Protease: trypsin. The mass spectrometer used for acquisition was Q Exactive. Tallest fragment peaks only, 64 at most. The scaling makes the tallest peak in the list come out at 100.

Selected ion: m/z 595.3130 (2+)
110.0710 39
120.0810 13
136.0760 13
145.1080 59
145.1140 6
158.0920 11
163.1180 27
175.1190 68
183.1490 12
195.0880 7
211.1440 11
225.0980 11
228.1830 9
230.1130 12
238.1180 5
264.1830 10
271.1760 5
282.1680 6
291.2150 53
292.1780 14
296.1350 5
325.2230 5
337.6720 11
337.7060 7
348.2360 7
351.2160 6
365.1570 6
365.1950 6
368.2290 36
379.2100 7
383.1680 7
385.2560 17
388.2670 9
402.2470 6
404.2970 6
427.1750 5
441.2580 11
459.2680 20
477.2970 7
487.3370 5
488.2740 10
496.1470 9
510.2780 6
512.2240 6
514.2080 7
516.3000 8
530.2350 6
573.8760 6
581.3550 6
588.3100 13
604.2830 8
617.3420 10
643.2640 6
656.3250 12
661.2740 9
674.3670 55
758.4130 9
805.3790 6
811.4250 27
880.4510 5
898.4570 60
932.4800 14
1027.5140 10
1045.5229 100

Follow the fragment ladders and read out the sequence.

Precursor (2+) at m/z 595.3130: neutral mass 1188.611 Da.

y series, C-terminal residue first, counted from water plus a proton (19.018):
y1 175.1190: +156.1012 = R
y3 385.2560: +210.1370 = possibly L/I + P (order not shown)
y4 516.3000: +131.0440 = M
y5 617.3420: +101.0420 = T
y6 674.3670: +57.0250 = G
y7 811.4250: +137.0580 = H
y8 898.4570: +87.0320 = S
Remaining mass between the last y ion and MH+: 291.16 = F with the terminal +144.10

b series from the N-terminal end, starting value H+ (1.007):
b1 292.1780: +291.1707 = F with the terminal +144.10
b2 379.2100: +87.0320 = S
b 805.3790: +426.1690 = a stretch that the mass alone does not identify
The whole peptide (MH+ - H2O) lies 366.23 above the last b ion, matching a stretch that the mass alone does not identify

Putting the steps together: (itraq4)-FSHGTM(210.1370 Da)R. This is not a full sequence.

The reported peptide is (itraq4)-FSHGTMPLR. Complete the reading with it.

PL accounts for the 210.1370 gap (calc. 210.137).
The whole peptide comes to 1188.620 Da, against 1188.611 measured.

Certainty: fairly confident
Annotation:
ion	m/z
y1	175.12
y3	385.26
y4	516.30
y5	617.34
y6	674.37
y7	811.43
y8	898.46
b1	292.18
b2	379.21
b5++	337.67
b6	805.38
y1-NH3	158.09
y2-NH3	271.18
y3-NH3	368.23
y8-H2O	880.45
b5-H2O	656.33
a1	264.18
a2	351.22
a3	488.27
int(PL-CO)	183.15
int(HG)	195.09
int(PL)	211.14
int(SH)	225.10
int(HGT)	296.14
int(SHGT)	383.17
int(HGTM)	427.18
immonium H	110.07
immonium F	120.08
tag ion	145.11